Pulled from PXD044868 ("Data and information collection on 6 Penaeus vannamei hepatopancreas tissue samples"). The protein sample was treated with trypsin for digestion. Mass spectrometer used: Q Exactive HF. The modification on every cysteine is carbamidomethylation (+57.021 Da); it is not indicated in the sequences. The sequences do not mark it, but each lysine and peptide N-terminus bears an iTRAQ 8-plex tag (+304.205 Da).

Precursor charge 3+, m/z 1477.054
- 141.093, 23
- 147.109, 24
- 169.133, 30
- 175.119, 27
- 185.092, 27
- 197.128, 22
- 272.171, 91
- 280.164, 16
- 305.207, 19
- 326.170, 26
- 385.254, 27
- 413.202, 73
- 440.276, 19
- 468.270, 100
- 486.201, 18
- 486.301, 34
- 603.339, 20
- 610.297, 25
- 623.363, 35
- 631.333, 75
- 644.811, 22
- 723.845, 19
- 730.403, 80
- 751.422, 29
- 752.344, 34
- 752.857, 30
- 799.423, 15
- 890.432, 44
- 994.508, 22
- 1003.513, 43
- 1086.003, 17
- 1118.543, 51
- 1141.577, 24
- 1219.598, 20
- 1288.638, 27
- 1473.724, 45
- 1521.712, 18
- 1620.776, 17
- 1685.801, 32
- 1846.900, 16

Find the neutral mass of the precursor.
Computed: 4428.140 Da. Method: (m/z − 1.00728) × 3.

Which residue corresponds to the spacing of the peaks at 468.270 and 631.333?
The gap comes to 163.063. The residue that fits is tyrosine (Y), residue mass 163.063.

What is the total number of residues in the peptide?
Its length is 36 residues.

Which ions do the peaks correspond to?
169.133	int PV-CO
175.119	y1
185.092	int PS
197.128	int PV
272.171	y2
326.170	int IDP
385.254	y3
413.202	int PSID
440.276	a1
468.270	b1
486.201	int PVEC
486.301	y4
603.339	a2
623.363	y5
631.333	b2
730.403	b3
751.422	y6
890.432	b4
994.508	y8
1003.513	b5
1086.003	y18++
1118.543	b6
1141.577	y9
1219.598	b7
1288.638	y10
1473.724	y12
1521.712	b11
1620.776	b12
1685.801	y14

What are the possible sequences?
YYVCIDTSGTGVLLPSIDPVECPDGQFFNEQHTLPR
Reliability: secure, 99%
Not ruled out: nothing close

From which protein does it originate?
Peritrophin-44-like protein (C7M84_008577, A0A3R7P1R8), residues 45 to 80.

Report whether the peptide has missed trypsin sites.
None present.

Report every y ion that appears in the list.
y1, y2, y3, y4, y5, y6, y8, y9, y10, y12, y14 and y18.

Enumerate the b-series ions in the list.
b1, b2, b3, b4, b5, b6, b7, b11 and b12.